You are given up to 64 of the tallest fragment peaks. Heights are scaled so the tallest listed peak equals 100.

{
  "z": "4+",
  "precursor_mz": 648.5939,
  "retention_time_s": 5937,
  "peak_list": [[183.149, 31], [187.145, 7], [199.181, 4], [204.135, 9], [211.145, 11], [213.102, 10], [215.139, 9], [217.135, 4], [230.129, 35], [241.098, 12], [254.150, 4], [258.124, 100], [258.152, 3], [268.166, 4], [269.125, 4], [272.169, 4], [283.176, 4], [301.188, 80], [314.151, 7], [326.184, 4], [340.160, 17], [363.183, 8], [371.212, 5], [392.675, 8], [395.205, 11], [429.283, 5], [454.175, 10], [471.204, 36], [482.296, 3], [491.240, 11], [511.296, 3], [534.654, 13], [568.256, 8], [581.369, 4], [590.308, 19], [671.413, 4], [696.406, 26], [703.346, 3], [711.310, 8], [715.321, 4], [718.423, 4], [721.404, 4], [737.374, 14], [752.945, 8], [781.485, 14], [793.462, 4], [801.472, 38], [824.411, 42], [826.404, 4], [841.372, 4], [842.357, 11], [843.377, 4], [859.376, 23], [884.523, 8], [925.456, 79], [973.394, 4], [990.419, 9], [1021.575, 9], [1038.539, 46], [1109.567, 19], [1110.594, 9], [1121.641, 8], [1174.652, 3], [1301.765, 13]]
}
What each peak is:
* 301.188 = y3
* 801.472 = y15++
* 471.204 = b5
* 696.406 = y13++
* 859.376 = b9
* 340.160 = b4
* 534.654 = y15+++
* 842.357 = b9-NH3
* 454.175 = b5-NH3
* 990.419 = b10
* 1021.575 = y9
* 204.135 = y2
* 568.256 = b6
* 884.523 = y8
* 752.945 = y14++
* 429.283 = y4
* 715.321 = b7
* 269.125 = b3
* 841.372 = b9-H2O
* 973.394 = b10-NH3
* 283.176 = y3-H2O
* 671.413 = y6
* 268.166 = internal-PIG
* 581.369 = internal-PIGTIV
* 482.296 = internal-PIGTI
* 511.296 = y9++
Interpretation: PGNAMPFSGMPIGTIVHNVELKPGK - 0.90
Elemental formula: C116H187N31O32S2
Bond coverage: 15 of 24
Residues the ladder does not order: P1-N3, S8-G9, G13-V16, N18-V19, E20-L21, G24-K25

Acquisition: Sample species: Paracoccus denitrificans PD1222. The sample: strain: PD1222; material: cells; time: mid-exponential phase; extract: SDS lysate, tryptic peptides (SP3). The enzyme used for digestion was trypsin. Data acquired on Q Exactive.